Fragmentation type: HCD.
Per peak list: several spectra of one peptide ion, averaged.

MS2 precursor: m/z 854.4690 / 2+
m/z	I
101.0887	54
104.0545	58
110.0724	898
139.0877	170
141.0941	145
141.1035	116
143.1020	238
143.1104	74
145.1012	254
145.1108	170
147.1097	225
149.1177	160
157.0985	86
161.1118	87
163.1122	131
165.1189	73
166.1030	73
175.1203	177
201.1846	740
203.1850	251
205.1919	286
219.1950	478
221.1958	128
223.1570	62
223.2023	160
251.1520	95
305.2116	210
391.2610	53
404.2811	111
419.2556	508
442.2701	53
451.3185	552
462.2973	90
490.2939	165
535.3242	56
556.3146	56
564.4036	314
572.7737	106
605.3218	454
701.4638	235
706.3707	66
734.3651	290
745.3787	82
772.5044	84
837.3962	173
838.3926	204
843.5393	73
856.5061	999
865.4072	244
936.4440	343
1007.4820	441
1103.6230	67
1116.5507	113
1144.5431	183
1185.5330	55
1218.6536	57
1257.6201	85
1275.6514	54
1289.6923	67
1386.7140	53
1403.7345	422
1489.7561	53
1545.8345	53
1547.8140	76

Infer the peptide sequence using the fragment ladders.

Precursor at m/z 854.4690 and 2+, hence neutral mass 1706.923 Da.

Series: y; read from: C-terminus; start: water plus a proton (19.018):
y1 451.3185: +432.3007 = K(+304.21)
y2 564.4036: +113.0851 = L/I
y3 701.4638: +137.0602 = H
y4 772.5044: +71.0406 = A
y5 843.5393: +71.0349 = A
y7 1103.6230: +260.0837 = a mass that would fit E + M
y8 1218.6536: +115.0306 = D
y9 1289.6923: +71.0387 = A
Intact peptide (MH+) less the final y ion: 418.24 = N with the terminal +304.21

Stepping through the b ions from the N-terminus, beginning from a proton (1.007):
b1 419.2556: +418.2483 = N with the terminal +304.21
b2 490.2939: +71.0383 = A
b3 605.3218: +115.0279 = D
b4 734.3651: +129.0433 = E
b5 865.4072: +131.0421 = M
b6 936.4440: +71.0368 = A
b7 1007.4820: +71.0380 = A
b8 1144.5431: +137.0611 = H
b9 1257.6201: +113.0770 = L/I
Final b -> MH+ less water: 432.30 = K(+304.21)

Match: (itraq8)-NADEMAAHLK(itraq8), calculated mass 1706.924 Da. The ladders do not distinguish L from I.

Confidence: high
Ions assigned: 451.32 [y1], 564.40 [y2], 701.46 [y3], 772.50 [y4], 843.54 [y5], 1103.62 [y7], 1218.65 [y8], 1289.69 [y9], 419.26 [b1], 490.29 [b2], 605.32 [b3], 734.37 [b4], 865.41 [b5], 936.44 [b6], 1007.48 [b7], 1144.54 [b8], 572.77 [b8²⁺], 1257.62 [b9], 391.26 [a1], 462.30 [a2], 706.37 [a4], 1116.55 [a8], 223.16 [internal HL-CO], 251.15 [internal HL], 104.05 [immonium M], 110.07 [immonium H], 305.21 [intact tag]